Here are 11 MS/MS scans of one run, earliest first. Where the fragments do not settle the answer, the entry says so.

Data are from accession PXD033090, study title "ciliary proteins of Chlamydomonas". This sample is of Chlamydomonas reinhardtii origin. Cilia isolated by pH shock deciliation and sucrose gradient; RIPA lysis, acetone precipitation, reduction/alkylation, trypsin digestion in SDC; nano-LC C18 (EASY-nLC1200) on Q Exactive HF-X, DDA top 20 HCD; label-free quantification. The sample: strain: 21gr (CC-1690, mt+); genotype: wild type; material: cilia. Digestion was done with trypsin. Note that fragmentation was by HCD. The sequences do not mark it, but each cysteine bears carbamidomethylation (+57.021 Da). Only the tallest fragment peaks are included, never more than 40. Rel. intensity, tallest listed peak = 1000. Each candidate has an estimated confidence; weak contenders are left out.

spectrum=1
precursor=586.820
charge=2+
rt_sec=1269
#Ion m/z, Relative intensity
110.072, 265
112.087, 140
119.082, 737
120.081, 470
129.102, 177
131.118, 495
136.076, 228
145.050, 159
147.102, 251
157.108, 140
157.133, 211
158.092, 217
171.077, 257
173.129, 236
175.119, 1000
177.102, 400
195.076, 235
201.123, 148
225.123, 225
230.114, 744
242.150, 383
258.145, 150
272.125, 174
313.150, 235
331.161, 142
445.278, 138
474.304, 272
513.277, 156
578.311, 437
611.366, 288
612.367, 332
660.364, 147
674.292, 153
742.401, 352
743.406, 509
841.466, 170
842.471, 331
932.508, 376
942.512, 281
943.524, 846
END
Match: TQTVMHSLVR selected as M+1
Certainty: 0.99
Other possibilities: n/a
Formula: C49H86N16O15S
Labelled peaks: immonium H (110.072); immonium R-NH3 (112.087); y_1-H2O (157.108); y_1-NH3 (158.092); y_1 (175.119); b_2 (230.114); b_3-H2O (313.150); b_3 (331.161); y_4 (474.304); y_5 (611.366); y_5 iso1 (612.367); y_6 (742.401); y_6 iso1 (743.406); y_7 (841.466); y_7 iso1 (842.471); y_8 (942.512); y_8 iso1 (943.524)

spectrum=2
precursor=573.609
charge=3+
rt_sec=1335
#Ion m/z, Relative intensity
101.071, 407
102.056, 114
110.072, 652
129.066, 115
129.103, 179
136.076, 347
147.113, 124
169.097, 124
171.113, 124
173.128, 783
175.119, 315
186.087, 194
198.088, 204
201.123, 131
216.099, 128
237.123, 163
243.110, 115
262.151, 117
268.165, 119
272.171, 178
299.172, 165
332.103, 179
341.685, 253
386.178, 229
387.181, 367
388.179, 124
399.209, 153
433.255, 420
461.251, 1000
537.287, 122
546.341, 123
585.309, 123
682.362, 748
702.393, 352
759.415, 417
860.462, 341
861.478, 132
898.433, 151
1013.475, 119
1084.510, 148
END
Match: LGQATYADSEPSVHSR selected as M+1
Certainty: 0.99
Other possibilities: n/a
Formula: C72H112N22O27
Labelled peaks: immonium Q (101.071); immonium E (102.056); immonium H (110.072); immonium Y (136.076); b_2 (171.113); y_1 (175.119); y_2 (262.151); b_3 (299.172); y_6++ (341.685); y_3 (399.209); y_5 (585.309); y_6 (682.362); y_8 (898.433); y_9 (1013.475); y_10 (1084.510)

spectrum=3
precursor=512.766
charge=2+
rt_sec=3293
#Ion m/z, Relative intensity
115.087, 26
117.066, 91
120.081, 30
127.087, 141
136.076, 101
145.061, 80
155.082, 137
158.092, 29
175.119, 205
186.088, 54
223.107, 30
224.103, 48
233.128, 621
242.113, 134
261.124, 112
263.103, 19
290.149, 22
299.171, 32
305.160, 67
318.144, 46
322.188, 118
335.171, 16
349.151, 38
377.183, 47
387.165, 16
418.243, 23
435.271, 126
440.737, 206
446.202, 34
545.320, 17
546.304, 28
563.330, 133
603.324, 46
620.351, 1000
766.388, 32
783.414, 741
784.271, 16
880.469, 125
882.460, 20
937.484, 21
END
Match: SGPYGQIFR
Certainty: 0.99
Other possibilities: n/a
Formula: C47H69N13O13
Labelled peaks: a_2 (117.066); immonium F (120.081); int(GP-CO) (127.087); immonium Y (136.076); b_2 (145.061); int(GP) (155.082); y_1-NH3 (158.092); y_1 (175.119); int(GQ) (186.088); b_3-H2O (224.103); int(PY-CO) (233.128); b_3 (242.113); int(PY) (261.124); int(GQI) (299.171); y_2-NH3 (305.160); int(GPY) (318.144); y_2 (322.188); int(YGQ) (349.151); b_4-H2O (387.165); y_3-NH3 (418.243); y_3 (435.271); y_7++ (440.737); int(PYGQ) (446.202); y_4-H2O (545.320); y_4-NH3 (546.304); y_4 (563.330); y_5-NH3 (603.324); y_5 (620.351); y_6-NH3 (766.388); y_6 (783.414); y_7 (880.469); y_8 (937.484)

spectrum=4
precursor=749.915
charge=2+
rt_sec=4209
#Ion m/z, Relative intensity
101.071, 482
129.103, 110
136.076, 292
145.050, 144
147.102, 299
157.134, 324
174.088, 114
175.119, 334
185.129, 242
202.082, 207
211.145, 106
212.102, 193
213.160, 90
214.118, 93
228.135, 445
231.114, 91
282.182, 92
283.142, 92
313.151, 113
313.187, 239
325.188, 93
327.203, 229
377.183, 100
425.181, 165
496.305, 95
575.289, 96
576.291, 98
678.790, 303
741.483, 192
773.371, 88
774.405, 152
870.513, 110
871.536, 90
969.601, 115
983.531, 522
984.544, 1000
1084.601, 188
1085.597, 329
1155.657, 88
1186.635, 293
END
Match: ALQTTPINYAIHR selected as M+1
Certainty: 0.99
Other possibilities: n/a
Formula: C67H108N20O19
Labelled peaks: immonium Q (101.071); immonium Y (136.076); a_2 (157.134); y_1 (175.119); b_2 (185.129); b_3 (313.187); int(PIN) (325.188); y_4 (496.305); y_8 (983.531); y_9 (1084.601); y_9 iso1 (1085.597); b_11 (1186.635)

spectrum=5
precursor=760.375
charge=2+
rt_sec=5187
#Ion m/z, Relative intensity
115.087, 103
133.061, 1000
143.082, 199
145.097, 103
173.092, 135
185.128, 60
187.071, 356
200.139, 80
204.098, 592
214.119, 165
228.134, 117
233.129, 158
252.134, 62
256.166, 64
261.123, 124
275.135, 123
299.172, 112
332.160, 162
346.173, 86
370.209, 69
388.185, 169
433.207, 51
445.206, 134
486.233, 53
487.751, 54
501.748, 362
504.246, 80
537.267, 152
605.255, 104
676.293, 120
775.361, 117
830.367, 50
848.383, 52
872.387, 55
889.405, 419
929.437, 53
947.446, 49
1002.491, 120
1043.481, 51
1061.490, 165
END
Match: ATPYAGTDAVNIAAAN
Certainty: 0.98
Other possibilities: n/a
Formula: C65H102N18O24
Labelled peaks: int(AA-CO) (115.087); y_1 (133.061); int(AA) (143.082); a_2 (145.097); b_2 (173.092); int(IA) (185.128); y_2-NH3 (187.071); int(NI-CO) (200.139); y_2 (204.098); int(VN) (214.119); int(NI) (228.134); int(PY-CO) (233.129); b_3-H2O (252.134); int(IAA) (256.166); int(PY) (261.123); y_3 (275.135); int(NIA) (299.172); int(PYA) (332.160); y_4 (346.173); int(NIAA) (370.209); b_4 (433.207); b_5-H2O (486.233); b_5 (504.246); int(PYAGTD) (605.255); b_9-H2O (830.367); b_9 (848.383); b_10-H2O (929.437); b_10 (947.446); b_11-H2O (1043.481); b_11 (1061.490)

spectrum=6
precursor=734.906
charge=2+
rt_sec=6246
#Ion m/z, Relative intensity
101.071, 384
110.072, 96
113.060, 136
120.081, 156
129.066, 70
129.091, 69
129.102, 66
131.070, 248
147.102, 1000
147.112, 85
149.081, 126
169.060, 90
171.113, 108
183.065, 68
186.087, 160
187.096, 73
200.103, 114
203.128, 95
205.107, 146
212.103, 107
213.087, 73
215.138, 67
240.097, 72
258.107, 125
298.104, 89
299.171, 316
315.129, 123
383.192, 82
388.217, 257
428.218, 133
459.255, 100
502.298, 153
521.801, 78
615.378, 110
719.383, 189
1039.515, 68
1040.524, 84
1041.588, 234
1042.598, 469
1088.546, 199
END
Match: IGQEPDTIINQLK
Certainty: 0.99
Other possibilities: n/a
Formula: C64H109N17O22
Labelled peaks: immonium Q (101.071); y_1-H2O (129.102); y_1 (147.112); b_2 (171.113); b_3 (299.171); b_4 (428.218); y_4 (502.298); y_5 (615.378); y_9 (1041.588)

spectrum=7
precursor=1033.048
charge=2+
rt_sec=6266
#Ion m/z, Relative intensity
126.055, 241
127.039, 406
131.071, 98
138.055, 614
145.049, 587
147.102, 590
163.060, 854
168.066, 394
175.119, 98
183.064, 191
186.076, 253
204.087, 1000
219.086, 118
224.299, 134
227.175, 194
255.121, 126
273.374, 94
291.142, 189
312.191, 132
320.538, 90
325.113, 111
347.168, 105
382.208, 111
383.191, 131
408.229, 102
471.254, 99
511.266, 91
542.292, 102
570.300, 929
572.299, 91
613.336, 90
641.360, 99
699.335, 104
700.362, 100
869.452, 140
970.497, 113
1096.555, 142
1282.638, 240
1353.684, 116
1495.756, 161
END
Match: SAAVAAVAAAGGAGAVAVEPPSGGR selected as M+1
Certainty: 0.85
Other possibilities: another sequence or form - 0.15
Formula: C87H146N28O30
Labelled peaks: y_1 (175.119); b_5-H2O (382.208); b_6 (471.254); y_6 (570.300); b_8 (641.360); y_7 (699.335); y_9 (869.452); b_15 (1096.555)

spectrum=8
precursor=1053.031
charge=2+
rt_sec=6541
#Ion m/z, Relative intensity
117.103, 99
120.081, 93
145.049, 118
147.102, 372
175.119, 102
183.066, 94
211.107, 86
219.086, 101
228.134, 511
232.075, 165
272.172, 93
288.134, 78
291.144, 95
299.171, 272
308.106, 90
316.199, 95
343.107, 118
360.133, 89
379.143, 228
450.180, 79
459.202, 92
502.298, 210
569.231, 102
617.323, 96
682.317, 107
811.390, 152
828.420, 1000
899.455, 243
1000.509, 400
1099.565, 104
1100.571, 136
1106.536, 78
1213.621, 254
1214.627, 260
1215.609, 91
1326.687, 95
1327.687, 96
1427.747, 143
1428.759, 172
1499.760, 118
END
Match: VQACFATLNVTAPNDNQLK selected as M+1
Certainty: 0.99
Other possibilities: n/a
Formula: C90H146N26O30S
Labelled peaks: immonium F (120.081); b_2-NH3 (211.107); b_2 (228.134); int(AC) (232.075); b_3 (299.171); int(CF) (308.106); int(QAC) (360.133); int(ACF) (379.143); int(ACFA) (450.180); b_4 (459.202); y_4 (502.298); int(PNDNQ) (569.231); y_5 (617.323); int(PNDNQL) (682.317); y_7-NH3 (811.390); y_7 (828.420); y_8 (899.455); y_9 (1000.509); y_10 (1099.565); y_10 iso1 (1100.571); y_11 (1213.621); y_11 iso1 (1214.627); y_12 (1326.687); y_12 iso1 (1327.687); y_13 (1427.747); y_13 iso1 (1428.759)

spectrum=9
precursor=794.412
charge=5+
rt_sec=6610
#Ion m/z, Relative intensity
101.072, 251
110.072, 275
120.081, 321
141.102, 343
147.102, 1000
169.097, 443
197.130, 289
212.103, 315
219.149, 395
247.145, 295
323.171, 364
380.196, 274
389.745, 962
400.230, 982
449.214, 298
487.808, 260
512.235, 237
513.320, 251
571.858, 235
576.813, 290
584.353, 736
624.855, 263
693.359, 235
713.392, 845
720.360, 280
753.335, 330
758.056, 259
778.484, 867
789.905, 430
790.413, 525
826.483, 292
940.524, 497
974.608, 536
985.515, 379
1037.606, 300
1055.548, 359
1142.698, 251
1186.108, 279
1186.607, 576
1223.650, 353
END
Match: QQDAAAHLAAANIQPVSHGSHALVPPQGCVNLEALPAGR selected as M+2
Certainty: 0.60
Other possibilities: another sequence or form - 0.40
Labelled peaks: a_1 (101.072); immonium H (110.072); int(PPQ) (323.171); int(PPQG) (380.196); y_4 (400.230); y_5 (513.320); y_6 (584.353); b_14-H2O++ (693.359); y_7 (713.392); y_15++ (789.905); precursor-H2O^5 (790.413); y_8 (826.483); y_9 (940.524); b_24-NH3++ (1186.108); b_24-NH3++ iso1 (1186.607)

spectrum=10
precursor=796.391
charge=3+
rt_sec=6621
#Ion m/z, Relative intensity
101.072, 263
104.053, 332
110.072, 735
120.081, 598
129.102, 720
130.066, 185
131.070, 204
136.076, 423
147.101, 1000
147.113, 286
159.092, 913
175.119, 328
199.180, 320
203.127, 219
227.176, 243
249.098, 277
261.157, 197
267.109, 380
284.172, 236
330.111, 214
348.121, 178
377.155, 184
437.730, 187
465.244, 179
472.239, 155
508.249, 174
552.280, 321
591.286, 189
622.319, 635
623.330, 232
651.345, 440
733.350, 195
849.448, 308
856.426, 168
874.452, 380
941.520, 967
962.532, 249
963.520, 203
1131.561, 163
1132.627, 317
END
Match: EHGALFETAADLWAPHAVADHK selected as M+1
Certainty: 0.90
Other possibilities: n/a
Formula: C108H156N30O32
Labelled peaks: immonium H (110.072); immonium F (120.081); y_1-H2O (129.102); y_1 (147.113); immonium W (159.092); b_2-H2O (249.098); int(LF) (261.157); b_2 (267.109); y_2 (284.172); b_4-H2O (377.155); y_8++ (437.730); b_5 (508.249); y_5-NH3 (552.280); int(PHAVAD) (591.286); y_8 (874.452); y_10 (1131.561)

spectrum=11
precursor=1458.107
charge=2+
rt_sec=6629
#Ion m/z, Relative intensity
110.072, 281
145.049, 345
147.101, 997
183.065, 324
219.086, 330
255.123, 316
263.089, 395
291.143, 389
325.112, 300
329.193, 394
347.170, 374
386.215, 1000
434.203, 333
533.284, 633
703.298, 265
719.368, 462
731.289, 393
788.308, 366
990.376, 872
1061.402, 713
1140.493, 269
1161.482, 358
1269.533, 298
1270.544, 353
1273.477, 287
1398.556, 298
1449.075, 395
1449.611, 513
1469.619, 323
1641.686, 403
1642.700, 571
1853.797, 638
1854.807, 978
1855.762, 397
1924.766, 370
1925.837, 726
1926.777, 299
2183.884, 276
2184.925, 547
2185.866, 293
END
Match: TFNACHGSDAPDTAAEECNFWFGPGR selected as M+1
Certainty: 0.99
Other possibilities: n/a
Formula: C125H172N36O42S2
Labelled peaks: immonium H (110.072); y_3 (329.193); y_4 (386.215); b_4 (434.203); y_5 (533.284); a_6 (703.298); y_6 (719.368); b_6 (731.289); b_7 (788.308); b_9 (990.376); b_10 (1061.402); y_9 (1140.493); y_10 (1269.533); y_10 iso1 (1270.544); b_12 (1273.477); y_25-NH3++ (1398.556); precursor-NH3++ (1449.075); y_12 (1469.619); y_14 (1641.686); y_14 iso1 (1642.700); y_16 (1853.797); y_16 iso1 (1854.807); y_20 (2183.884)